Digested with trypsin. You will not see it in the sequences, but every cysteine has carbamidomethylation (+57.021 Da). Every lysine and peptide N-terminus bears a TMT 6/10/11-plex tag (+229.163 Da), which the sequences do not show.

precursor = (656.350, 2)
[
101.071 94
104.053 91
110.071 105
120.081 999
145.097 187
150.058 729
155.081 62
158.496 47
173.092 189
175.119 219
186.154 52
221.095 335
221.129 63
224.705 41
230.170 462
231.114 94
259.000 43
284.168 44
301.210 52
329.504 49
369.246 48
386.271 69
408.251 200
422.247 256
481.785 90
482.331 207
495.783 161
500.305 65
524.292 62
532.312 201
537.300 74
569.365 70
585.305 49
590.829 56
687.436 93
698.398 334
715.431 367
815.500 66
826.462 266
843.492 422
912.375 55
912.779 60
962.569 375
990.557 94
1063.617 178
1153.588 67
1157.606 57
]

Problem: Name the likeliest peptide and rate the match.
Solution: RISEQFTAM [99%]

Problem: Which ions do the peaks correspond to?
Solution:
ion	m/z
y1	150.058
y2	221.095
b1	386.271
b4	715.431
b5	843.492
b5^2	422.247
b6	990.557
b6^2	495.783
b2-17	482.331
b3-17	569.365
b4-17	698.398
b5-17	826.462
b7-18^2	537.300
a4	687.436
int TA-28	145.097
int TA-18	155.081
int TA	173.092
immonium Q	101.071
immonium M	104.053
immonium F	120.081
tag ion	230.170

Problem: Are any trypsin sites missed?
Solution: 1 missed, following R1.

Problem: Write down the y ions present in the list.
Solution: y1 and y2.